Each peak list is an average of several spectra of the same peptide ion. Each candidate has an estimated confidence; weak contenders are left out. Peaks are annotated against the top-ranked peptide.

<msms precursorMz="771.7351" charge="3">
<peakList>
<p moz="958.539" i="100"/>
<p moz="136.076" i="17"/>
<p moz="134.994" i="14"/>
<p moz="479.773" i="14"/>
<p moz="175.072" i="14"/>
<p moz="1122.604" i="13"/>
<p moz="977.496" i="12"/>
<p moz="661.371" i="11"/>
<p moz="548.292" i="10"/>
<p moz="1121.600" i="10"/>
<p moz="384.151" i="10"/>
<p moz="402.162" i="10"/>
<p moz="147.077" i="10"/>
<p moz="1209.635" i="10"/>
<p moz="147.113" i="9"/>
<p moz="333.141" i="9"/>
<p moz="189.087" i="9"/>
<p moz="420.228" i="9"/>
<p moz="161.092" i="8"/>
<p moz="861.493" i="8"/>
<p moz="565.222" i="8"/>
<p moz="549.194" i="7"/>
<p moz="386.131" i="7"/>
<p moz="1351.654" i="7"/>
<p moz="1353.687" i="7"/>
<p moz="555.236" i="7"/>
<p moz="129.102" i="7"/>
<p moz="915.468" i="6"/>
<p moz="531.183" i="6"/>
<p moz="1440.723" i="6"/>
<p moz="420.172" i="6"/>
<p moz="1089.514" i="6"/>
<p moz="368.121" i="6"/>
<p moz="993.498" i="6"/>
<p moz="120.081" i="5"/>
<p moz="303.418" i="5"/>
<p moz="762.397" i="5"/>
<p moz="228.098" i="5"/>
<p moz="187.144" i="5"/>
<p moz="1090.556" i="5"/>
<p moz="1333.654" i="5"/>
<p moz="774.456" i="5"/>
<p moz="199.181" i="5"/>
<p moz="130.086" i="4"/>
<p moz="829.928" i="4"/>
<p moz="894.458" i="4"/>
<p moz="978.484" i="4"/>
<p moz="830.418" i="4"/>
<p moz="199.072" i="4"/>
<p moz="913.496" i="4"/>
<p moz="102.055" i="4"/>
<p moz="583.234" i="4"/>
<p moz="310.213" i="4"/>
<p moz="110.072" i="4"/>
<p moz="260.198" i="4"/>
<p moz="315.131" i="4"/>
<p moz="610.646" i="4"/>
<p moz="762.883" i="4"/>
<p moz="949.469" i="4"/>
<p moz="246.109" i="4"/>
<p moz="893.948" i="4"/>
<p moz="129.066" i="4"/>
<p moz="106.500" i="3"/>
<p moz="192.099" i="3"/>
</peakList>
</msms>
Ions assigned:
* 147.113 = y1
* 260.198 = y2
* 187.144 = y3 2+
* 977.496 = y8
* 993.498 = y17 2+
* 129.102 = y1-H2O
* 130.086 = y1-NH3
* 913.496 = y8-CH4SO
* 310.213 = b3-H2O
* 199.181 = a2
* 110.072 = imm. H
* 120.081 = imm. F
* 978.484 = y8 iso1
Top candidate: IITHPNFNGN(+14.02)TLDNDIM(+15.99)LIK, 90%
Modified residues: methylation on N10 and oxidation on M17
Molecular formula: C102H165N27O32S
Calculated monoisotopic mass: 2312.1835 Da
Share of listed intensity explained: 14%
Bonds covered: 5 of 19
Residues whose order the peaks leave open: I1-T3, H4-L12, D13-M17

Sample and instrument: Biological source: Escherichia coli. The fragmentation method was HCD.